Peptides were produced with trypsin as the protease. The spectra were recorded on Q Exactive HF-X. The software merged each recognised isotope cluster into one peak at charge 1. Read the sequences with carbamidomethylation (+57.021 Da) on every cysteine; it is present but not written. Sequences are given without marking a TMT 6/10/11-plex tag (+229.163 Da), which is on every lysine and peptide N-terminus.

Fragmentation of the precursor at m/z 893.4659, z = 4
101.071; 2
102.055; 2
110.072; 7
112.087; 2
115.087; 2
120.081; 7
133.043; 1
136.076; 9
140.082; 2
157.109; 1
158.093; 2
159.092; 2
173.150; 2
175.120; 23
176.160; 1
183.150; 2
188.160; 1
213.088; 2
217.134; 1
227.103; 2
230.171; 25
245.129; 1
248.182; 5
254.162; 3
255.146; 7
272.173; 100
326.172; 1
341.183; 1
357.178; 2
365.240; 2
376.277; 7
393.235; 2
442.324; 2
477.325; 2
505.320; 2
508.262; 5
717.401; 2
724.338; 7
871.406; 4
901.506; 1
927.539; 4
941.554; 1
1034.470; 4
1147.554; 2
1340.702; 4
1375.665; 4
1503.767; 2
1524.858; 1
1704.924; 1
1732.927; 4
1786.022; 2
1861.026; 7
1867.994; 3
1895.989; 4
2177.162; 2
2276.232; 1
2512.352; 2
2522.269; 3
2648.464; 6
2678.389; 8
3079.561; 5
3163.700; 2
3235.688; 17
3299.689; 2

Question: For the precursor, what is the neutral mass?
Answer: Neutral mass: 3569.834 Da; formula: (m/z − 1.00728) × 4.

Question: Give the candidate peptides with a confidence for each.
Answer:
* YDTDFYILDKYPLAVRPFYTM[Oxidation]PDPR (very high)

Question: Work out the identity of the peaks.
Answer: 112.087 is immonium R-NH3; 120.081 is immonium F; 136.076 is immonium Y; 157.109 is y1-H2O; 158.093 is y1-NH3; 175.120 is y1; 213.088 is internal-PD; 217.134 is internal-PF-CO; 230.171 is cleaved tag; 245.129 is internal-PF; 254.162 is y2-H2O; 255.146 is y2-NH3; 272.173 is y2; 365.240 is a1; 393.235 is b1; 508.262 is b2; 724.338 is b4; 871.406 is b5; 1034.470 is b6; 1147.554 is b7; 1375.665 is b9; 1704.924 is a10; 1732.927 is b10; 1867.994 is a11; 1895.989 is b11; 2177.162 is b14; 2276.232 is b15; 2512.352 is b17-NH3; 3235.688 is b23-CH4SO; 3299.689 is b23

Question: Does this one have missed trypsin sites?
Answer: Cleavage did not occur after K10; the total is 1.

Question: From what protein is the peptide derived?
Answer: Aspartate--tRNA ligase, cytoplasmic (DARS1, P14868), residues 384 to 408.

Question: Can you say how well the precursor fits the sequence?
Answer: The deviation from the calculated m/z of 893.4650 is +1.0 ppm.

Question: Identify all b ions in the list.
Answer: b1, b2, b4, b5, b6, b7, b9, b10, b11, b14, b15 and b23.